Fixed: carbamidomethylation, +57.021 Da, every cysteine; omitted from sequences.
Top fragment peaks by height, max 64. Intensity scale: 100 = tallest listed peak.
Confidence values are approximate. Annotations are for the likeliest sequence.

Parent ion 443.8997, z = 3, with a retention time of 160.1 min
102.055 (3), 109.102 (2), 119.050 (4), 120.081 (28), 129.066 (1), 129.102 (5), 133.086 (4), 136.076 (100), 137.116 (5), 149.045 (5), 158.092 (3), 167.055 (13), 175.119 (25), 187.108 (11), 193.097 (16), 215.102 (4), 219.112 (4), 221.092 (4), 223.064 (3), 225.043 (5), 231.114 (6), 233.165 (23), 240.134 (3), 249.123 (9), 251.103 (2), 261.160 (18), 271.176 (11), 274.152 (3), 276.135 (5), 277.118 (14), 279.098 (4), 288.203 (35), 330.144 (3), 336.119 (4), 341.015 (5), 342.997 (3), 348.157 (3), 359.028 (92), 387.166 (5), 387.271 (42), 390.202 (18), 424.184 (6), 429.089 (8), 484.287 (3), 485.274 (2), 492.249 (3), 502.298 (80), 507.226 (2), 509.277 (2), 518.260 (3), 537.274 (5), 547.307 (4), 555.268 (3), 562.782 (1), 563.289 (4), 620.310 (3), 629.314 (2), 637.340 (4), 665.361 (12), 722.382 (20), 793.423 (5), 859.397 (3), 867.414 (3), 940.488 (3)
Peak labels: y1 +R (175.119), y2 +L (288.203), y3 +V (387.271), y4 +D (502.298), y5 +Y (665.361), y6 +G (722.382), y7 +A (793.423), y8 +F (940.488), b2 +LF (261.160), b3 +E (390.202), b4 +F (537.274), y1-17 (158.092), y2-17 (271.176), y4-18 (484.287), y4-17 (485.274), a2 (233.165), a4 (509.277), int AG (129.066), int DV-28 (187.108), int GY-28 (193.097), int DV (215.102), int FA (219.112), int GY (221.092), int FE-28 (249.123), int YD-28 (251.103), int FAG (276.135), int FE (277.118), int YD (279.098), int EFA-18 (330.144), int GYD (336.119), int EFA (348.157), int FEF (424.184), imm. E (102.055), imm. F (120.081), imm. Y (136.076)
Putative IDs: {"LFEFAGYDVLR": 0.99}
PTMs: none | Precursor error: +0.6 ppm | Source protein: Arginine--tRNA ligase, cytoplasmic (RARS1, P54136) | Taxon: Homo sapiens | Residues the ladder does not order: L1-F2

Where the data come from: This sample is of Homo sapiens origin. Conditions of this sample: material: prostate tissue, FFPE radical prostatectomy; extract: whole cell protein extract, FASP digest; method: super-SILAC spike-in, SAX fractionation, Q Exactive. Cleavage enzyme: trypsin. The fragments were produced by HCD.